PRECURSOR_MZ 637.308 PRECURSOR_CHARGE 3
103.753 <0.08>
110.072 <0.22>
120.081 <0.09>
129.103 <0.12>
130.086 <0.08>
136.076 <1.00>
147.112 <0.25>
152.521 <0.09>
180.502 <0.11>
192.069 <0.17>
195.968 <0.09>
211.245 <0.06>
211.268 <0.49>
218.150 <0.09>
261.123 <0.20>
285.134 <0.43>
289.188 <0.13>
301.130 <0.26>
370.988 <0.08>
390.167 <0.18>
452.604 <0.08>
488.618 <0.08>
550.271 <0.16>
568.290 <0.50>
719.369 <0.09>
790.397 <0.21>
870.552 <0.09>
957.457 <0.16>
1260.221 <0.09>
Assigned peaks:
110.072 H immonium
120.081 F immonium
129.103 y_1-H2O
130.086 y_1-NH3
136.076 Y immonium
147.112 y_1
218.150 y_2
261.123 internal PY
285.134 b_2
289.188 y_3
390.167 internal PYE
550.271 b_5-H2O
568.290 b_5
719.369 y_8
790.397 y_9
957.457 b_8
Match: HFPSVPYEYANSTGAAAK
Certainty: 90%
Molecular formula: C87H124N22O27 | Intensity explained: 69% | Bond coverage: 8 of 17 | Source protein: Prephenate dehydratase (pheA, P21203) | Protein positions: 120-137 | Species: Bacillus subtilis

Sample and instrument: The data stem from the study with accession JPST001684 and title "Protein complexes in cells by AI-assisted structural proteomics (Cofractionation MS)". The sample was sourced from Bacillus subtilis subsp. subtilis str. 168. Experimental condition: strain: 168. Digestion: trypsin. Instrument = Q Exactive.